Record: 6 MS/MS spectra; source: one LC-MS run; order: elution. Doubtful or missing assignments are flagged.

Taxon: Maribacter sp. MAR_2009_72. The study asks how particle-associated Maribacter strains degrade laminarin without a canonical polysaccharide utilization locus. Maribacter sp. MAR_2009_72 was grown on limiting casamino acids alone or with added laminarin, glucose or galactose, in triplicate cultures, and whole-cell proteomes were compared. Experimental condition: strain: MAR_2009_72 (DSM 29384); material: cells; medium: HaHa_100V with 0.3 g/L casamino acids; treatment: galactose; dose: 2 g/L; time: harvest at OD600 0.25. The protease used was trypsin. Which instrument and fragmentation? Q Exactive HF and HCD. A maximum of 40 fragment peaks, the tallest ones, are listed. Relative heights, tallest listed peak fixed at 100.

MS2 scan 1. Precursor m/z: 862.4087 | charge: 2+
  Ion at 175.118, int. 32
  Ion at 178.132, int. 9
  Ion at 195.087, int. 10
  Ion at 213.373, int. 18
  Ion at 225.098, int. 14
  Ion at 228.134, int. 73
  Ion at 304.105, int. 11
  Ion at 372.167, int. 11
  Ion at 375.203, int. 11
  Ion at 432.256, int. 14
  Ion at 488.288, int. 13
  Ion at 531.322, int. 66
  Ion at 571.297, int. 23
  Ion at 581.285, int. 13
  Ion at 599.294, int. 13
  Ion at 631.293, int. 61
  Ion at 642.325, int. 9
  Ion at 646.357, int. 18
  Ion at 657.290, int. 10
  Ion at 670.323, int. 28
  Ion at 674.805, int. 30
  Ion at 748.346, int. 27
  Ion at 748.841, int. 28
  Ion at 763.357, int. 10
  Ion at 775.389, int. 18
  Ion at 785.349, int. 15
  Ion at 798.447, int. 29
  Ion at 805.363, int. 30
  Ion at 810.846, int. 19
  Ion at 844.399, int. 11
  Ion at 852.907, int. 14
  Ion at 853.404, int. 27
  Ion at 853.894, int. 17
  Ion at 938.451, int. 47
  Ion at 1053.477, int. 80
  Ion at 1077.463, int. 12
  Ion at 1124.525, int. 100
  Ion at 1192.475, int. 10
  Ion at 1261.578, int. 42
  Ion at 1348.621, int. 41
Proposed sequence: INFSHADYEDVKER via the M+1 peak (99%)
Measured neutral mass: 1722.803 Da (M+1 peak)
Residues the ladder does not order: K12-E13
Annotated peaks: y1 at 175.118, y3 at 432.256, y4 at 531.322, y5 at 646.357, y6 at 775.389, y7 at 938.451, y8 at 1053.477, y9 at 1124.525, y10 at 1261.578, y10^2 at 631.293, y11 at 1348.621, y11^2 at 674.805, y12^2 at 748.346, y13^2 at 805.363, b2 at 228.134, b3 at 375.203, b5 at 599.294, b6 at 670.323, b7 at 785.349, b9 at 1077.463, b10 at 1192.475, b5-H2O at 581.285, a5 at 571.297, precursor-H2O^2 at 852.907, precursor-NH3^2 at 853.404, int(SH) at 225.098, int(FSH) at 372.167

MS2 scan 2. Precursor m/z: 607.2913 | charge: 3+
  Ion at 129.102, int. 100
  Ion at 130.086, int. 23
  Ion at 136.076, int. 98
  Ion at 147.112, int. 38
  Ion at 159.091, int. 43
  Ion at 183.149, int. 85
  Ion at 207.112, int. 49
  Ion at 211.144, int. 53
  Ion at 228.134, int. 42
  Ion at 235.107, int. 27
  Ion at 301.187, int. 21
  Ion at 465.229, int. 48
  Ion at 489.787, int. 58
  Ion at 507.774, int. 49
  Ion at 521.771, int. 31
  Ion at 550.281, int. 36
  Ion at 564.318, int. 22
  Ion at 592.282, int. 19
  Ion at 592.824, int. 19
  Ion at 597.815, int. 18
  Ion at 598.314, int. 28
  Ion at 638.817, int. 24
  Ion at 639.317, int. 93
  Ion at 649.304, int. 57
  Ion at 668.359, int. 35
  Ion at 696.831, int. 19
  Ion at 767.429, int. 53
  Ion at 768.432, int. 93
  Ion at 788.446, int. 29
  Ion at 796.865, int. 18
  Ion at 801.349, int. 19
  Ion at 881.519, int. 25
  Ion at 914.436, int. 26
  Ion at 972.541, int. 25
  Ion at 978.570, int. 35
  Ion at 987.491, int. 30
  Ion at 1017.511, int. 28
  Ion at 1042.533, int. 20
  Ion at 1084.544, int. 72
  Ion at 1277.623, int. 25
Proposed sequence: INAEDPYNN(deam)FRPSPGK (60%); or INAEDPYN(deam)NFRPSPGK (30%)
Localization is not certain.
Measured neutral mass: 1818.852 Da
Annotated peaks (top candidate): y1 at 147.112, y3 at 301.187, y7 at 788.446, y9 at 1017.511, y11 at 1277.623, y11^2 at 639.317, y12^2 at 696.831, y14^2 at 796.865, b2 at 228.134, y1-H2O at 129.102, y1-NH3 at 130.086, Imm-Y at 136.076

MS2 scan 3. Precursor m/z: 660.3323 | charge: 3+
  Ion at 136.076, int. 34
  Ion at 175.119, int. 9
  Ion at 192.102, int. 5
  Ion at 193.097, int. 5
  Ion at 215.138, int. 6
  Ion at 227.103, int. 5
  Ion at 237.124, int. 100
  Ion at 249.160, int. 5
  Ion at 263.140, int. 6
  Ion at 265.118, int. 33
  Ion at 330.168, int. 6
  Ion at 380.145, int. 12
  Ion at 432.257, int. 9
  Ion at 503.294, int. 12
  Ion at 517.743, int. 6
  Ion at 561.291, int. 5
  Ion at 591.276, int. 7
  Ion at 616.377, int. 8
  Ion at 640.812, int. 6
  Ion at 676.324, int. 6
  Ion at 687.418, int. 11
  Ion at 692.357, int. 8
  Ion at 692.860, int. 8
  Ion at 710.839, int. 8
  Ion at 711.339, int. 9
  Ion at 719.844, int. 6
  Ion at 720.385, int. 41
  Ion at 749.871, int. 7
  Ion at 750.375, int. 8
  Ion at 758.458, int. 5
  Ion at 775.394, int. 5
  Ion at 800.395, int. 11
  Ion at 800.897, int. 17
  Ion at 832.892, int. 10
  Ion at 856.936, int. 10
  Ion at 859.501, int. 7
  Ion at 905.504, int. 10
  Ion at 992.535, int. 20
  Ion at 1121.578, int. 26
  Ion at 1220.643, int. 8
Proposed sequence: TYITDYVESGKPIMGFR via the M+2 peak (99%)
Measured neutral mass: 1977.975 Da (M+2 peak)
Residues the ladder does not order: T1-Y2, G10-K11, P12-F16
Annotated peaks: y1 at 175.119, y6 at 720.385, y8 at 905.504, y9 at 992.535, y10 at 1121.578, y10^2 at 561.291, y11 at 1220.643, y12^2 at 692.357, y13^2 at 749.871, y14^2 at 800.395, y15^2 at 856.936, b2 at 265.118, a2 at 237.124, int(IT) at 215.138, int(YV) at 263.140, int(ITD) at 330.168, int(TDY) at 380.145, Imm-Y at 136.076, y12^2 M+1 at 692.860, y13^2 M+1 at 750.375, y14^2 M+1 at 800.897

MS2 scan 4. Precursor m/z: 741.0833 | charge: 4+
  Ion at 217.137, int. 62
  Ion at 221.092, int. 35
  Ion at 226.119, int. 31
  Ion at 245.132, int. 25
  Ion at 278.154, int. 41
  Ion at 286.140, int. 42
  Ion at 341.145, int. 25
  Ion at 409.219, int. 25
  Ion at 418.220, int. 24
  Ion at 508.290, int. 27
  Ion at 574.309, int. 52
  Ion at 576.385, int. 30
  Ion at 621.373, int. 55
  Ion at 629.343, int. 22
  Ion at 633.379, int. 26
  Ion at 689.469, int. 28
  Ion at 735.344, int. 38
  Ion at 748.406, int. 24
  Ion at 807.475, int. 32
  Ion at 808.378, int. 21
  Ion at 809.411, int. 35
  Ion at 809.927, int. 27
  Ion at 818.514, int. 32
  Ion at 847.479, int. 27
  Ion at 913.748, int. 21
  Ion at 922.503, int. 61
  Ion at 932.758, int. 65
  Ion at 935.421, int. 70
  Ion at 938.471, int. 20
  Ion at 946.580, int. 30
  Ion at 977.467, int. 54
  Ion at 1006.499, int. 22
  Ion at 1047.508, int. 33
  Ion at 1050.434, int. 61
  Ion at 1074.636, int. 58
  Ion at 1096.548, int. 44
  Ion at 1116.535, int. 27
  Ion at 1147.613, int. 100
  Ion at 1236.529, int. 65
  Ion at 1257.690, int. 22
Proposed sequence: YGDDFMHSMEEGGWDLNKVDKNIMK via the M+2 peak (90%)
Measured neutral mass: 2960.304 Da (M+2 peak)
Residues the ladder does not order: D3-H7, S8-M9, E10-K18, K21-I23, M24-K25
Annotated peaks: y2 at 278.154, y5 at 633.379, y6 at 748.406, y7 at 847.479, y16^2 at 938.471, y18^2 at 1047.508, y23^3 at 913.748, y24^3 at 932.758, b2 at 221.092

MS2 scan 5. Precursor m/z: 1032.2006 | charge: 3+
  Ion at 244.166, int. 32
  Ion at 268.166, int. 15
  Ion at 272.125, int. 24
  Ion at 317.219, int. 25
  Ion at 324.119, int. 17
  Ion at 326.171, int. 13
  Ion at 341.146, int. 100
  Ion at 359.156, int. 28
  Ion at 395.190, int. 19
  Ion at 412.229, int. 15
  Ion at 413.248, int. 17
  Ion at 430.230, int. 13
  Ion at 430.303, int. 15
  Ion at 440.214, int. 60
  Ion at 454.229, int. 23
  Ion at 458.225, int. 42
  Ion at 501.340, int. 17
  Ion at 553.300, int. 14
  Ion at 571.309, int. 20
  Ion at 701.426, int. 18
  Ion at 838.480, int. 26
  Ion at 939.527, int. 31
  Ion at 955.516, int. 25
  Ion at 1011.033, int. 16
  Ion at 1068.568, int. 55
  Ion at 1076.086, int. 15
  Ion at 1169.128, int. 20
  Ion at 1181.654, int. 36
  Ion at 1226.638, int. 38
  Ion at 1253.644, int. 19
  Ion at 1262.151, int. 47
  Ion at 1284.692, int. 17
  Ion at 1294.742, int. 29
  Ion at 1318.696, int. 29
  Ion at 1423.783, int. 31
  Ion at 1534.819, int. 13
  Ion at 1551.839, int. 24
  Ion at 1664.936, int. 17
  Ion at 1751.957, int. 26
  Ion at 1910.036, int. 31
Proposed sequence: GDVSVIAN(deam)GELQGTSLQELIETHAEALLGK via the M+1 peak (90%)
Measured neutral mass: 3093.580 Da (M+1 peak)
Residues the ladder does not order: G1-V3, G9-E10, L11-Q12, G13-T14, A24-E25, L28-K30
Annotated peaks: y3 at 317.219, y4 at 430.303, y5 at 501.340, y7 at 701.426, y8 at 838.480, y9 at 939.527, y10 at 1068.568, y11 at 1181.654, y12 at 1294.742, y13 at 1423.783, y14 at 1551.839, y15 at 1664.936, y16 at 1751.957, y18 at 1910.036, y18^2 at 955.516, y20^2 at 1076.086, y22^2 at 1169.128, y23^2 at 1226.638, y24^2 at 1262.151, y25^2 at 1318.696, b3 at 272.125, b4 at 359.156, b5 at 458.225, b6 at 571.309, y14-NH3 at 1534.819, y19-NH3^2 at 1011.033, y24-NH3^2 at 1253.644, b4-H2O at 341.146, b5-H2O at 440.214, b6-H2O at 553.300, a5 at 430.230

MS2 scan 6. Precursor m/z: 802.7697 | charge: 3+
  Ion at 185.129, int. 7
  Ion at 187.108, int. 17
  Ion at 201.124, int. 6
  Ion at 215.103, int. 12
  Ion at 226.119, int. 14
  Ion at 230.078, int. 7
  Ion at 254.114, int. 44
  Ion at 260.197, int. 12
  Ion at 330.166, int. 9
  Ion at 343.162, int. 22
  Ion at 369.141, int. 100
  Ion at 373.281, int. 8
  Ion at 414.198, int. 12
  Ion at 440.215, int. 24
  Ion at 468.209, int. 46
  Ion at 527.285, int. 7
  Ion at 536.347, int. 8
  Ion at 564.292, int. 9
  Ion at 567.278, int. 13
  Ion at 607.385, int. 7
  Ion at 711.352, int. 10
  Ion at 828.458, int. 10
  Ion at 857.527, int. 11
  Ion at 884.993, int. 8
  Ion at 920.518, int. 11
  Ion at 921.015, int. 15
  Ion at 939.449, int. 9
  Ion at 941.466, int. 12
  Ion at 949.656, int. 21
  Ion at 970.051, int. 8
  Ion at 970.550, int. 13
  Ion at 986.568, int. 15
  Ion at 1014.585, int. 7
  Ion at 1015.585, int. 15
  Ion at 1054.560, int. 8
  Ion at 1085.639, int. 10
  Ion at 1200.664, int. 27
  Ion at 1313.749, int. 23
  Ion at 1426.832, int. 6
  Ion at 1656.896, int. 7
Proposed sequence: GD(-h2o)VDVVAINDLLDVEHLAYLLK (80%); or GDVD(-h2o)VVAINDLLDVEHLAYLLK (5%)
Localization is not certain.
Measured neutral mass: 2405.287 Da
Annotated peaks (top candidate): y2 at 260.197, y3 at 373.281, y4 at 536.347, y5 at 607.385, y7 at 857.527, y8 at 986.568, y9 at 1085.639, y10 at 1200.664, y11 at 1313.749, y12 at 1426.832, y14^2 at 828.458, y15^2 at 884.993, y16^2 at 920.518, y17^2 at 970.051, b3 at 254.114, b4 at 369.141, b5 at 468.209, b6 at 567.278, a3 at 226.119, a5 at 440.215, int(AI) at 185.129, int(VD-CO) at 187.108, int(VD) at 215.103, int(ND) at 230.078, int(IND) at 343.162, int(AIND) at 414.198, y16^2 M+1 at 921.015, y17^2 M+1 at 970.550